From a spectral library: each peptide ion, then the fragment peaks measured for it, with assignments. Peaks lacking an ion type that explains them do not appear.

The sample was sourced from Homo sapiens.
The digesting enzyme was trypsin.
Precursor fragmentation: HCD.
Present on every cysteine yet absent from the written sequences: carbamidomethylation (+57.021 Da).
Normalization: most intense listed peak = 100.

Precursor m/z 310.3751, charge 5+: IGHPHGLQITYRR
110.071 32 H immonium
143.117 11 a2
167.092 24 internal GH-CO
175.118 28 y1
195.087 44 internal GH
207.123 12 internal HP-CO
235.117 31 internal HP
247.644 12 y3++
271.644 12 b5++
298.167 100 y4++
300.154 36 b6++
308.170 12 b3
314.191 10 y2-NH3
354.709 64 y5++
356.696 12 b7++
381.882 10 y9+++
410.225 92 y6-NH3++
418.738 17 y6++
420.725 13 b8++
477.254 21 y3-NH3
495.278 36 y8-NH3++
503.790 14 y8++
578.302 21 y4-NH3
599.302 18 b6
Probability correct: 0.99

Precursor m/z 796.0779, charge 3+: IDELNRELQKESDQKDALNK
129.102 100 y1-H2O
130.086 15 y1-NH3
147.113 26 y1
201.124 21 a2
229.119 29 b2
244.129 19 y2-NH3
261.156 54 y2
357.178 13 internal ELN
358.160 27 b3
374.240 13 y3
445.276 21 y4
684.855 23 b11++
790.079 13 p-H2O+++
870.429 23 b7
983.517 24 b8
998.496 14 b17-NH3++
1007.002 16 b17++
1018.507 29 y9
1079.560 13 y18++
1111.573 37 b9
1147.564 15 y10
1239.673 14 b10
Probability correct: 0.99

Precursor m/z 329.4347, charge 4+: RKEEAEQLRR
102.055 40 E immonium
112.087 32 R-NH3 immonium
134.591 11 b2-NH3++
157.108 18 y1-H2O
173.091 13 internal EA-CO
175.118 41 y1
201.086 10 internal EA
207.626 14 b3++
268.175 20 b2-NH3
285.202 27 b2
286.684 21 y4++
314.192 17 y2-NH3
324.931 15 p-H2O++++
325.183 14 p-H2O++++ isotope
342.200 14 y5-H2O++
351.205 36 y5++
386.723 100 y6++
396.234 14 b3-H2O
414.246 9 b3
427.276 13 y3-NH3
442.239 38 y7-H2O++
451.244 46 y7++
506.759 13 y8-H2O++
515.764 10 y8++
555.334 15 y4-NH3
Probability correct: 0.99

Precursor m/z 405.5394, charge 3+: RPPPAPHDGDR
157.109 5 y1-H2O
158.093 3 y1-NH3
175.119 24 y1
176.111 12 b3++
207.124 3 internal PH-CO
224.638 5 b4++
235.119 14 internal PH
254.162 28 b2
300.131 30 y5++
308.683 4 b6++
347.169 42 y3
348.657 48 y6++
351.213 3 b3
399.538 5 p-H2O+++
462.196 53 y4
481.229 17 y9++
491.311 47 a5
502.283 8 b5-NH3
519.306 100 b5
529.756 11 y10++
599.256 44 y5
696.309 18 y6
864.400 9 y8
Probability correct: 0.99

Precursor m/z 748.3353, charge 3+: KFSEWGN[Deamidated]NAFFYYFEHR
110.071 7 H immonium
120.081 100 F immonium
136.076 43 Y immonium
159.092 12 W immonium
175.119 33 y1
276.170 3 b2
283.144 14 internal FY-CO
295.147 8 y2-NH3
311.139 4 internal FY
312.177 54 y2
441.218 18 y3
457.710 7 y6++
473.177 4 internal WGN[Deamidated]N
518.231 9 b9++
531.242 3 y7++
588.287 46 y4
678.324 4 b5
751.350 71 y5
850.366 8 b7
914.413 72 y6
947.389 3 b8-NH3
964.410 9 b8
1018.428 7 b9-NH3
1035.449 29 b9
1044.460 4 y7-NH3
1061.482 62 y7
1164.501 3 b10-H2O
1165.488 3 b10-NH3
1182.516 14 b10
1208.552 18 y8
1279.577 3 y9
1329.602 4 b11
Probability correct: 0.90
Runners-up: KFSEWGNN[Deamidated]AFFYYFEHR 0.05